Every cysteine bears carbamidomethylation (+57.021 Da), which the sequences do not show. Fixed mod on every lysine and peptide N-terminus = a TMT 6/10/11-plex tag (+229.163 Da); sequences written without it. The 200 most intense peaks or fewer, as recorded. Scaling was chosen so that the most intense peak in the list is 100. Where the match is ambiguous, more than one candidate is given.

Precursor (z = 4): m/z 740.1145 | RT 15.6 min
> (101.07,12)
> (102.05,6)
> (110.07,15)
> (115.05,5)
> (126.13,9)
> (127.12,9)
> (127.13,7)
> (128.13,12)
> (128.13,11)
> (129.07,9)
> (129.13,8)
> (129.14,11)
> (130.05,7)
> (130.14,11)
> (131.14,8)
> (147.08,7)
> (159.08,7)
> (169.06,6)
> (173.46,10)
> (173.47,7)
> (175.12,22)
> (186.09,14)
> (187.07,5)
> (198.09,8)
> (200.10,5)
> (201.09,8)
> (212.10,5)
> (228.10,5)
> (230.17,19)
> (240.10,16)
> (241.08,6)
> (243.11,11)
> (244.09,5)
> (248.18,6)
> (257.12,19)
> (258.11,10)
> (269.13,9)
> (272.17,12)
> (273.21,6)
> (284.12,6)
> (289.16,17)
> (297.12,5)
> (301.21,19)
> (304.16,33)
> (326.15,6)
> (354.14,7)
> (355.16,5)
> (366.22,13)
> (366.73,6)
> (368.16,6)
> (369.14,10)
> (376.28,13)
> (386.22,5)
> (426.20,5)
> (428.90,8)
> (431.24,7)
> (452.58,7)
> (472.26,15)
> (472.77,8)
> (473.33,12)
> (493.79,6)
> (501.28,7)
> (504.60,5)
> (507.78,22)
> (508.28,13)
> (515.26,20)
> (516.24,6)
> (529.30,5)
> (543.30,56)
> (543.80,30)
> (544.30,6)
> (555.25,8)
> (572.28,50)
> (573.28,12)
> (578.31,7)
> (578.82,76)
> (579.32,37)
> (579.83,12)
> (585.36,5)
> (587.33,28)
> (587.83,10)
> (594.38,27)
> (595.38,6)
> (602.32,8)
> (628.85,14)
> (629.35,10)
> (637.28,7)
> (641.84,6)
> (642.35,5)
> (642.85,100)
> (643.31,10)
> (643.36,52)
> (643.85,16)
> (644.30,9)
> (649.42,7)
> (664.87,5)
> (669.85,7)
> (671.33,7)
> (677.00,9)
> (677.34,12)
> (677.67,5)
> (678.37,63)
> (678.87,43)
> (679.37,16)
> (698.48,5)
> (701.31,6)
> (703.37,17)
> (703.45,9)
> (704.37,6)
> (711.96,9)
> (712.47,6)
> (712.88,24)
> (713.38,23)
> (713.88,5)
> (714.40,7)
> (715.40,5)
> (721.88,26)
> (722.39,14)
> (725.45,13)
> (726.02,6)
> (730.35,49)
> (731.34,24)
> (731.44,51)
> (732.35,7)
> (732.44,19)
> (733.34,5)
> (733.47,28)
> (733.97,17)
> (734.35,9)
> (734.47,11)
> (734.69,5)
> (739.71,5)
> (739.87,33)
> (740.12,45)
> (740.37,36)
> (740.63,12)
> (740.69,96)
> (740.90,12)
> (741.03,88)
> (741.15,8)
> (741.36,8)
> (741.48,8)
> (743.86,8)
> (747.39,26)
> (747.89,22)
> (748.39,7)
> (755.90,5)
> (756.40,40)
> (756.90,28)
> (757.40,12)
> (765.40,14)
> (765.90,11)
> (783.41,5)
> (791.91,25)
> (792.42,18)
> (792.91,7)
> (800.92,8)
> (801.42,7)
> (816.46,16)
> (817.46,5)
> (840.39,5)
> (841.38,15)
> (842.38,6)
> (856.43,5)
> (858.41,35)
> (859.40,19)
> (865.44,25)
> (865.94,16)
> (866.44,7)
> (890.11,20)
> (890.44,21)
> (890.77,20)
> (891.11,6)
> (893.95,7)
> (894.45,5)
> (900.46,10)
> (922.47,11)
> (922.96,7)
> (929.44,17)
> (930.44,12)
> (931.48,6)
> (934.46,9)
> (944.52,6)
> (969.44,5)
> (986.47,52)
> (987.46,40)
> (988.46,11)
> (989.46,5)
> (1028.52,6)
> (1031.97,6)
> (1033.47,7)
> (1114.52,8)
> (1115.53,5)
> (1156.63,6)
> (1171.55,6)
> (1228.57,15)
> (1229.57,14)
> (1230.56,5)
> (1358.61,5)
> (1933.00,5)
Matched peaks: 175.12 [y1 +R] | 304.16 [y2 +E] | 515.26 [y4 +PN] | 572.28 [y5 +G] | 730.35 [y7 +SA] | 858.41 [y8 +Q] | 929.44 [y9 +A] | 986.47 [y10 +G] | 1114.52 [y11 +Q] | 1171.55 [y12 +G] | 1228.57 [y13 +G] | 301.21 [b1 +A] | 594.38 [b4 +PPV] | 731.44 [b5 +H] | 366.22 [b5²⁺] | 472.26 [b7²⁺ +PD] | 507.78 [b8²⁺ +A] | 543.30 [b9²⁺ +A] | 1156.63 [b10 +A] | 578.82 [b10²⁺] | 642.85 [b11²⁺ +Q] | 678.37 [b12²⁺ +A] | 721.88 [b13²⁺ +S] | 765.40 [b14²⁺ +S] | 800.92 [b15²⁺ +A] | 865.44 [b16²⁺ +E] | 893.95 [b17²⁺ +G] | 555.25 [y5-NH3] | 840.39 [y8-H2O] | 841.38 [y8-NH3] | 969.44 [y10-NH3] | 669.85 [b12-NH3²⁺] | 712.88 [b13-H2O²⁺] | 756.40 [b14-H2O²⁺] | 791.91 [b15-H2O²⁺] | 856.43 [b16-H2O²⁺] | 273.21 [a1] | 703.45 [a5] | 115.05 [internal GG] | 129.07 [internal GA] | 159.08 [internal AS] | 186.09 [internal GQ] | 187.07 [internal DA] | 200.10 [internal AQ] | 201.09 [internal AE] | 212.10 [internal PN] | 243.11 [internal GGQ] | 244.09 [internal NE] | 257.12 [internal QGA] | 258.11 [internal DAA] | 269.13 [internal GPN] | 284.12 [internal PDA] | 355.16 [internal PDAA] | 426.20 [internal PDAAA] | 431.24 [internal PPVH] | 101.07 [Imm-Q] | 102.05 [Imm-E] | 110.07 [Imm-H] | 230.17 [intact tag] | 126.13 [reporter ion] | 127.12 [reporter ion] | 127.13 [reporter ion] | 128.13 [reporter ion] | 128.13 [reporter ion] | 129.13 [reporter ion] | 129.14 [reporter ion] | 130.14 [reporter ion] | 131.14 [reporter ion] | 366.73 [b5²⁺ 13C] | 472.77 [b7²⁺ 13C] | 508.28 [b8²⁺ 13C] | 543.80 [b9²⁺ 13C] | 544.30 [b9²⁺ 13C2] | 573.28 [y5 13C] | 579.32 [b10²⁺ 13C] | 579.83 [b10²⁺ 13C2] | 595.38 [b4 13C] | 678.87 [b12²⁺ 13C] | 679.37 [b12²⁺ 13C2] | 713.38 [b13-H2O²⁺ 13C] | 722.39 [b13²⁺ 13C] | 732.44 [b5 13C] | 756.90 [b14-H2O²⁺ 13C] | 757.40 [b14-H2O²⁺ 13C2] | 765.90 [b14²⁺ 13C] | 792.42 [b15-H2O²⁺ 13C] | 792.91 [b15-H2O²⁺ 13C2] | 801.42 [b15²⁺ 13C] | 842.38 [y8-NH3 13C] | 859.40 [y8 13C] | 865.94 [b16²⁺ 13C] | 866.44 [b16²⁺ 13C2] | 894.45 [b17²⁺ 13C] | 930.44 [y9 13C] | 987.46 [y10 13C] | 988.46 [y10 13C2] | 989.46 [y10 13C3] | 1115.53 [y11 13C] | 1229.57 [y13 13C] | 1230.56 [y13 13C2]
First choice: APPVHPDAAAQASSAEGGQGAQSAGPNER
Estimated confidence: 99%
Runners-up: none in contention
Mods: only the fixed ones; Molecular formula: C119[13C]4H194N39[15N]O45; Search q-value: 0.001; Organism: Chaetomium thermophilum; Neutral mass: 2956.429 Da

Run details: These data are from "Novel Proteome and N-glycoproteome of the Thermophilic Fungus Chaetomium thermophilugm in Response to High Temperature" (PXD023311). Sample origin: Thermochaetoides thermophila. The proteins underwent trypsin digestion. Spectra from Q Exactive Plus, fragmentation method HCD.